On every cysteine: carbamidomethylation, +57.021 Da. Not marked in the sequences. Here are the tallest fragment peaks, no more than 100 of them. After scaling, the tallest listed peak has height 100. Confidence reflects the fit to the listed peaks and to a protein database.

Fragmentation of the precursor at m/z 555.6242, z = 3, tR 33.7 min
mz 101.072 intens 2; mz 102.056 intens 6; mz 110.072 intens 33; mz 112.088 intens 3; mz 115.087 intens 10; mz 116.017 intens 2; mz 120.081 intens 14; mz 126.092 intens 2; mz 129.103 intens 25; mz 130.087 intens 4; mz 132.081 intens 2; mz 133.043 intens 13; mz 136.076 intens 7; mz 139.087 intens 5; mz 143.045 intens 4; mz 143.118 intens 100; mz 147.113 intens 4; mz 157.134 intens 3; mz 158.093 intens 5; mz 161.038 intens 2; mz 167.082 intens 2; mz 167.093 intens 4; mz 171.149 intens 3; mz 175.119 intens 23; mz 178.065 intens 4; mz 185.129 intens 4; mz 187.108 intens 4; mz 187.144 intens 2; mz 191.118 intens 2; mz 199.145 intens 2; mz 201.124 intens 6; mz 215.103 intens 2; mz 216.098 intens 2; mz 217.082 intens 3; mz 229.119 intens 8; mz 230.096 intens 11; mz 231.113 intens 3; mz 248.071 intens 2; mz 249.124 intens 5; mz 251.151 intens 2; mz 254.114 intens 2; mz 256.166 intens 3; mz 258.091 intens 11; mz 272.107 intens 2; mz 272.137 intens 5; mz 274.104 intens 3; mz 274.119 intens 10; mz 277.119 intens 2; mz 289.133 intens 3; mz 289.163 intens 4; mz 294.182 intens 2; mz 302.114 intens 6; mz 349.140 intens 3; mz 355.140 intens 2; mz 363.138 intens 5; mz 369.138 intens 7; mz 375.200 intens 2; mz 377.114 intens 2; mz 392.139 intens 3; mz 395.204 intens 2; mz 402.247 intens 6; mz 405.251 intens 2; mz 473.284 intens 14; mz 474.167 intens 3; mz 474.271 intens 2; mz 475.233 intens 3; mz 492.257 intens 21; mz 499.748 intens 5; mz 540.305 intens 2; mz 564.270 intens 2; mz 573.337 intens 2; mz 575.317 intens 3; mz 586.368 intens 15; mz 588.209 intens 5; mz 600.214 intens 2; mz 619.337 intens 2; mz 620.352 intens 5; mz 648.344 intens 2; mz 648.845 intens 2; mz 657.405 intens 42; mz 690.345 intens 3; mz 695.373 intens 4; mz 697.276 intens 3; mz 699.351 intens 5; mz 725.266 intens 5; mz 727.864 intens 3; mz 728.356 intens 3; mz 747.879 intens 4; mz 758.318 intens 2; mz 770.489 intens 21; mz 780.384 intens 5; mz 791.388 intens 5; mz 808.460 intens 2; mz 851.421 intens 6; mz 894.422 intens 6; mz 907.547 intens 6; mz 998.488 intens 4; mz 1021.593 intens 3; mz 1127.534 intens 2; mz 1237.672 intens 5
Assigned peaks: none
Peptide call: no peptide assigned
Observed mass: 1663.851 Da

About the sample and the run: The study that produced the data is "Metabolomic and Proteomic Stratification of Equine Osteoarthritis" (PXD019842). Origin (species): Equus caballus. Experimental condition: material: synovial fluid; extract: native (no depletion). Digestion enzyme: trypsin. Measurements were performed with Q Exactive as the instrument.